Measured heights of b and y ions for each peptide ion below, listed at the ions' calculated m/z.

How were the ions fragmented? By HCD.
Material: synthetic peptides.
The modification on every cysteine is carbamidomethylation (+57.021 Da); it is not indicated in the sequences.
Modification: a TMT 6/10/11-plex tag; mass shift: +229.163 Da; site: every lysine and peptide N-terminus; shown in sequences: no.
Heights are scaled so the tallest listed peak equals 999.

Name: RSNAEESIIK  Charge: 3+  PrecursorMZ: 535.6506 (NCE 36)
* 193.639 -> 36 <b1++>;
* 237.155 -> 24 <b2++>;
* 245.184 -> 36 <y2++>;
* 294.177 -> 48 <b3++>;
* 301.726 -> 24 <y3++>;
* 329.695 -> 36 <b4++>;
* 376.276 -> 987 <y1+>;
* 386.271 -> 60 <b1+>;
* 394.217 -> 349 <b5++>;
* 458.738 -> 481 <b6++>;
* 489.360 -> 999 <y2+>;
* 502.254 -> 590 <b7++>;
* 558.796 -> 229 <b8++>;
* 587.346 -> 24 <b3+>;
* 602.444 -> 217 <y3+>;
* 615.338 -> 108 <b9++>;
* 658.383 -> 72 <b4+>;
* 689.476 -> 253 <y4+>;
* 787.426 -> 96 <b5+>;
* 818.518 -> 120 <y5+>;
* 916.469 -> 108 <b6+>;
* 947.561 -> 24 <y6+>;
* 1003.501 -> 205 <b7+>;
* 1116.585 -> 96 <b8+>;
* 1229.669 -> 60 <b9+>

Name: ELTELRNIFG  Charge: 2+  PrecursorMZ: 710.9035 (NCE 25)
* 223.108 -> 88 <y2+>;
* 359.213 -> 216 <b1+>;
* 472.297 -> 128 <b2+>;
* 486.290 -> 216 <b6++>;
* 543.311 -> 135 <b7++>;
* 573.345 -> 61 <b3+>;
* 599.853 -> 391 <b8++>;
* 606.336 -> 27 <y5+>;
* 673.388 -> 614 <b9++>;
* 702.387 -> 999 <b4+>;
* 719.420 -> 675 <y6+>;
* 815.471 -> 54 <b5+>;
* 848.462 -> 40 <y7+>;
* 949.510 -> 122 <y8+>;
* 1062.594 -> 223 <y9+>

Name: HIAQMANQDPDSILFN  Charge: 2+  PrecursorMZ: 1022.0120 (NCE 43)
* 133.061 -> 140 <y1+>;
* 280.129 -> 140 <y2+>;
* 367.229 -> 999 <b1+>;
* 480.313 -> 769 <b2+>;
* 551.350 -> 679 <b3+>;
* 562.298 -> 70 <b8++>;
* 619.811 -> 100 <b9++>;
* 679.409 -> 969 <b4+>;
* 810.449 -> 490 <b5+>;
* 881.486 -> 380 <b6+>;
* 995.529 -> 210 <b7+>;
* 1123.588 -> 100 <b8+>;
* 1238.615 -> 270 <b9+>

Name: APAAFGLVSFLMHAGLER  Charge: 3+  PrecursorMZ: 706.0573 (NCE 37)
* 175.119 -> 230 <y1+>;
* 301.207 -> 150 <b1+>;
* 341.685 -> 140 <y6++>;
* 463.747 -> 90 <y8++>;
* 474.267 -> 160 <y4+>;
* 540.334 -> 480 <b4+>;
* 545.304 -> 240 <y5+>;
* 682.363 -> 250 <y6+>;
* 687.403 -> 150 <b5+>;
* 744.424 -> 999 <b6+>;
* 813.404 -> 390 <y7+>;
* 857.508 -> 360 <b7+>;
* 926.488 -> 200 <y8+>;
* 1073.556 -> 250 <y9+>;
* 1160.588 -> 529 <y10+>;
* 1259.656 -> 130 <y11+>

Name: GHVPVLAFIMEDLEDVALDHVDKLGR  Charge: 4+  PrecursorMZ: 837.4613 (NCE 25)
* 232.140 -> 10 <y2+>;
* 262.163 -> 10 <b3++>;
* 310.690 -> 30 <b4++>;
* 351.745 -> 20 <y4++>;
* 360.224 -> 200 <b5++>;
* 416.766 -> 290 <b6++>;
* 424.251 -> 20 <b2+>;
* 452.284 -> 819 <b7++>;
* 458.793 -> 10 <y6++>;
* 484.623 -> 10 <y11+++>;
* 523.319 -> 170 <b3+>;
* 525.819 -> 809 <b8++>;
* 527.322 -> 80 <y7++>;
* 582.361 -> 559 <b9++>;
* 584.835 -> 40 <y8++>;
* 603.674 -> 10 <y14+++>;
* 641.377 -> 60 <y9++>;
* 647.881 -> 160 <b10++>;
* 676.896 -> 110 <y10++>;
* 702.482 -> 30 <y4+>;
* 712.402 -> 160 <b11++>;
* 719.440 -> 40 <b5+>;
* 726.430 -> 100 <y11++>;
* 728.710 -> 80 <y17+++>;
* 766.405 -> 80 <y18+++>;
* 769.916 -> 260 <b12++>;
* 783.944 -> 190 <y12++>;
* 815.428 -> 80 <y19+++>;
* 826.458 -> 100 <b13++>;
* 832.524 -> 60 <b6+>;
* 839.107 -> 30 <y20+++>;
* 848.465 -> 300 <y13++>;
* 876.802 -> 20 <y21+++>;
* 890.979 -> 80 <b14++>;
* 903.561 -> 100 <b7+>;
* 905.007 -> 180 <y14++>;
* 942.175 -> 60 <y23+++>;
* 948.492 -> 70 <b15++>;
* 962.521 -> 360 <y15++>;
* 998.027 -> 50 <b16++>;
* 1027.042 -> 569 <y16++>;
* 1033.545 -> 30 <b17++>;
* 1039.235 -> 10 <b24+++>;
* 1050.630 -> 110 <b8+>;
* 1053.637 -> 30 <y7+>;
* 1090.087 -> 10 <b18++>;
* 1092.562 -> 999 <y17++>;
* 1147.601 -> 20 <b19++>;
* 1149.104 -> 370 <y18++>;
* 1163.714 -> 50 <b9+>;
* 1222.638 -> 240 <y19++>;
* 1258.157 -> 150 <y20++>;
* 1314.699 -> 50 <y21++>;
* 1323.178 -> 10 <b22++>

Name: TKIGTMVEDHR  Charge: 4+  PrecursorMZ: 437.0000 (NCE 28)
* 156.593 -> 40 <y2++>;
* 175.119 -> 70 <y1+>;
* 214.106 -> 40 <y3++>;
* 278.627 -> 40 <y4++>;
* 312.178 -> 460 <y2+>;
* 328.162 -> 70 <y5++>;
* 344.742 -> 70 <b2++>;
* 393.682 -> 20 <y6++>;
* 401.284 -> 60 <b3++>;
* 427.205 -> 140 <y3+>;
* 429.794 -> 240 <b4++>;
* 480.318 -> 999 <b5++>;
* 545.838 -> 829 <b6++>;
* 556.247 -> 360 <y4+>;
* 595.373 -> 130 <b7++>;
* 655.316 -> 130 <y5+>;
* 659.894 -> 20 <b8++>;
* 717.407 -> 20 <b9++>;
* 786.356 -> 10 <y6+>

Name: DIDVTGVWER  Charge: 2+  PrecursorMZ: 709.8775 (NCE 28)
* 175.119 -> 569 <y1+>;
* 304.162 -> 50 <y2+>;
* 345.197 -> 400 <b1+>;
* 458.281 -> 160 <b2+>;
* 490.241 -> 60 <y3+>;
* 573.308 -> 999 <b3+>;
* 646.331 -> 90 <y5+>;
* 672.377 -> 160 <b4+>;
* 747.378 -> 140 <y6+>;
* 773.424 -> 90 <b5+>;
* 830.446 -> 150 <b6+>;
* 846.447 -> 849 <y7+>;
* 929.514 -> 460 <b7+>;
* 961.474 -> 190 <y8+>;
* 1074.558 -> 230 <y9+>;
* 1115.593 -> 110 <b8+>;
* 1244.636 -> 260 <b9+>

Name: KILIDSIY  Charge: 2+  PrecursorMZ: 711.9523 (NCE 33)
* 182.081 -> 40 <y1+>;
* 295.165 -> 30 <y2+>;
* 463.844 -> 160 <b4++>;
* 521.357 -> 999 <b5++>;
* 564.873 -> 979 <b6++>;
* 587.428 -> 40 <b1+>;
* 621.415 -> 360 <b7++>;
* 700.512 -> 30 <b2+>;
* 813.596 -> 30 <b3+>;
* 926.680 -> 20 <b4+>;
* 1041.707 -> 40 <b5+>;
* 1128.739 -> 50 <b6+>

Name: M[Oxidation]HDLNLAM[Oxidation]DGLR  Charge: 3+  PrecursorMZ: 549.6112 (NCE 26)
* 175.119 -> 80 <y1+>;
* 257.636 -> 30 <b2++>;
* 304.147 -> 10 <y5++>;
* 315.149 -> 579 <b3++>;
* 339.666 -> 40 <y6++>;
* 345.224 -> 160 <y3+>;
* 371.691 -> 300 <b4++>;
* 377.206 -> 10 <b1+>;
* 396.208 -> 60 <y7++>;
* 428.713 -> 999 <b5++>;
* 460.251 -> 100 <y4+>;
* 485.255 -> 440 <b6++>;
* 509.771 -> 20 <y9++>;
* 514.265 -> 60 <b2+>;
* 520.773 -> 120 <b7++>;
* 594.291 -> 30 <b8++>;
* 607.287 -> 310 <y5+>;
* 629.291 -> 110 <b3+>;
* 651.805 -> 50 <b9++>;
* 678.324 -> 559 <y6+>;
* 680.315 -> 50 <b10++>;
* 742.376 -> 70 <b4+>;
* 791.408 -> 190 <y7+>;
* 856.418 -> 100 <b5+>;
* 905.451 -> 260 <y8+>;
* 969.503 -> 20 <b6+>;
* 1018.535 -> 60 <y9+>

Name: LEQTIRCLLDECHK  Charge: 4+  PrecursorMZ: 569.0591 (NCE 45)
* 257.171 -> 350 <y2++>;
* 337.186 -> 50 <y3++>;
* 343.254 -> 250 <b1+>;
* 376.276 -> 999 <y1+>;
* 401.708 -> 10 <y4++>;
* 459.221 -> 20 <y5++>;
* 472.297 -> 220 <b2+>;
* 485.798 -> 160 <b6++>;
* 513.335 -> 360 <y2+>;
* 565.813 -> 190 <b7++>;
* 600.355 -> 160 <b3+>;
* 622.355 -> 120 <b8++>;
* 673.365 -> 70 <y3+>;
* 678.897 -> 80 <b9++>;
* 701.403 -> 180 <b4+>;
* 736.411 -> 619 <b10++>;
* 800.932 -> 60 <b11++>;
* 802.408 -> 30 <y4+>;
* 814.487 -> 70 <b5+>;
* 880.947 -> 10 <b12++>;
* 901.466 -> 10 <y12++>;
* 917.435 -> 30 <y5+>;
* 1030.519 -> 10 <y6+>;
* 1243.703 -> 40 <b8+>;
* 1471.814 -> 10 <b10+>